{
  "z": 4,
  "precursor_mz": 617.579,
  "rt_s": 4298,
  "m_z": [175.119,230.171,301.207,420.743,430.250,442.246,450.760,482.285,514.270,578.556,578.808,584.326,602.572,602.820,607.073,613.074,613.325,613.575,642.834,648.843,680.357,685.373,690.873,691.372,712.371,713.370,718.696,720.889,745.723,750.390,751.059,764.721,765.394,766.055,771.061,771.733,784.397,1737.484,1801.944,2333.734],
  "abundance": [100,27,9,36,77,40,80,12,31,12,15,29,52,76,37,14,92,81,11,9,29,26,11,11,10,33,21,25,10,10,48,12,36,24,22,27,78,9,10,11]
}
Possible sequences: {"[TMT6plex]-AEPGEGTRPATVGDSSARPARR": "good"}
PTMs: a TMT 6/10/11-plex tag on the N-terminus; Formula: C98[13C]4H172N35[15N]O35; Share of listed intensity explained: 59%; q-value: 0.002; Source protein: Death-inducer obliterator 1 (DIDO1, Q9BTC0); Location: 1636-1657; Organism: Homo sapiens; Stretches of unproven order: P3-G4, G6-R8, P9-T11, V12-D14, S15-R21
Fragment assignments: 175.12 -> y1 | 450.76 -> y8^2+ | 720.89 -> y14^2+ | 301.21 -> b1 | 430.25 -> b2 | 584.33 -> b4 | 713.37 -> b5 | 514.27 -> b8^2+ | 648.84 -> b11^2+ | 784.40 -> b14^2+ | 482.29 -> y4-NH3 | 442.25 -> y8-NH3^2+ | 712.37 -> y14-NH3^2+ | 685.37 -> a5 | 613.07 -> parent-H2O^4+ | 613.33 -> parent-NH3^4+ | 230.17 -> tag ion | 613.58 -> parent-NH3^4+ 13C

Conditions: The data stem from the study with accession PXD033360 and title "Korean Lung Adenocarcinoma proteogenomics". Sample source (organism): Homo sapiens. Conditions of this sample: material: lung tissue; clinical group: never-smoker lung adenocarcinoma without EGFR or ALK alteration; extract: tryptic peptides, high-pH reversed-phase fraction, global proteome; fraction: 13. Protein cleavage by trypsin. The instrument was Q Exactive, and the fragmentation method was HCD.